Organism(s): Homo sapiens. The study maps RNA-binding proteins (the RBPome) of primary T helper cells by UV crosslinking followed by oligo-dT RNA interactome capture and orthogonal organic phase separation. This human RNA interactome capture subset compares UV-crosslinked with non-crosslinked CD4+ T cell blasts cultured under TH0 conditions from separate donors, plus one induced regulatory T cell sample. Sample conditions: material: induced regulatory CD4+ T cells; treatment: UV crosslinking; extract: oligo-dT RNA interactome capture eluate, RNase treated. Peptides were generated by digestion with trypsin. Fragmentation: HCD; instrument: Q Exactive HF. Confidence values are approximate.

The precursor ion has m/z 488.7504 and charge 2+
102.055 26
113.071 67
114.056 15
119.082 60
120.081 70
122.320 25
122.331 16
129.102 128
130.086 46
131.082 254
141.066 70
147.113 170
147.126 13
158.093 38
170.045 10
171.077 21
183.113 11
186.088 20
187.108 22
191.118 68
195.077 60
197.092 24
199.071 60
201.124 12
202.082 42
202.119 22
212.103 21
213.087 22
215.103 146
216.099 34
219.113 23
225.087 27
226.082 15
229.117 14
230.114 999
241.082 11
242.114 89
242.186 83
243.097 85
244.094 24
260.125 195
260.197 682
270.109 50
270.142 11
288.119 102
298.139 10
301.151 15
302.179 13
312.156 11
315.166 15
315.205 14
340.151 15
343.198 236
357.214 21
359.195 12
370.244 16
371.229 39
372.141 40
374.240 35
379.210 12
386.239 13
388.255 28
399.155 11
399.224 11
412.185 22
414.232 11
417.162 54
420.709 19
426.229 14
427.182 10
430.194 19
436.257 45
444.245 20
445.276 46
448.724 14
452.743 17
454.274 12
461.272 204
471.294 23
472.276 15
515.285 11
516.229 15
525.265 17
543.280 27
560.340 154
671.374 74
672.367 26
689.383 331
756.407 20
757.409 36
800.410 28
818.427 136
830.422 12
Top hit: (cam)-TEEVSNLK, fairly confident
Molecular formula: C40H69N11O17
Cleavages seen: 7 of 7
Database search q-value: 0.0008
Protein match: La-related protein 1 (LARP1, Q6PKG0)
Residues: 532-539
Protein's organism: Homo sapiens
Residues the ladder does not order: none
Fragment assignments:
147.113  y1 +K
260.197  y2 +L
374.240  y3 +N
461.272  y4 +S
560.340  y5 +V
689.383  y6 +E
818.427  y7 +E
288.119  b2 +(cam)-TE
417.162  b3 +E
516.229  b4 +V
129.102  y1-H2O
130.086  y1-NH3
242.186  y2-H2O
357.214  y3-NH3
444.245  y4-NH3
671.374  y6-H2O
800.410  y7-H2O
270.109  b2-H2O
399.155  b3-H2O
131.082  a1
260.125  a2
187.108  int. VS
201.124  int. EV-CO
202.082  int. SN
229.117  int. EV
301.151  int. VSN
315.166  int. SNL
414.232  int. VSNL
430.194  int. EVSN
102.055  imm E